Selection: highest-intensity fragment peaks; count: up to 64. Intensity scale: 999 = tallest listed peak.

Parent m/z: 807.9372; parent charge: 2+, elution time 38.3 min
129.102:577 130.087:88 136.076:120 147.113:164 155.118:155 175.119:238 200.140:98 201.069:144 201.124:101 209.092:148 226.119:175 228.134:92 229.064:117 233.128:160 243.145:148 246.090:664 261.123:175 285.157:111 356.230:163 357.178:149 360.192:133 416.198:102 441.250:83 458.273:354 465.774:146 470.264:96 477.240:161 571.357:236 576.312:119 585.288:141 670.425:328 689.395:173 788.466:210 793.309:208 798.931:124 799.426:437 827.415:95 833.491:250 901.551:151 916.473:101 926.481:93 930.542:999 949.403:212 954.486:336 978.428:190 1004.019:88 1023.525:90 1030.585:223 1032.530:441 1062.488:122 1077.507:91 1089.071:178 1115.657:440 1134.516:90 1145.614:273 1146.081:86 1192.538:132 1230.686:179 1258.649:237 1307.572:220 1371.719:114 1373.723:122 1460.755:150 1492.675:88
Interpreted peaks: {"y1": 175.119, "y5": 477.240, "y6": 576.312, "y7": 689.395, "y8": 788.466, "y9": 901.551, "y10": 1030.585, "y11": 1145.614, "y13": 1373.723, "y14": 1460.755, "b1": 155.118, "b3": 357.178, "b4": 470.264, "b5": 585.288, "b7": 827.415, "b8": 926.481, "precursor-H2O(2+)": 798.931, "precursor-NH3(2+)": 799.426}
Possible sequences:
1) (+26.02)-KSDIDEIVLVGGSTR - 0.80
2) anything else - 0.20
Observed mass: 1613.860 Da

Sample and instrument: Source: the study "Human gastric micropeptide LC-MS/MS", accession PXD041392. The specimen is from Homo sapiens. Tissue or cells lysed in urea/thiourea/CHAPS buffer, sequential ultrafiltration (30, 10, 3 kDa); 3–10 kDa and <3 kDa fractions trypsin digested; nano C18 LC, data-dependent MS/MS on Orbitrap, Mascot search against ORF library. The peptides come from proteins digested with trypsin. Mass spectrometer Orbitrap Fusion Lumos, fragmentation HCD.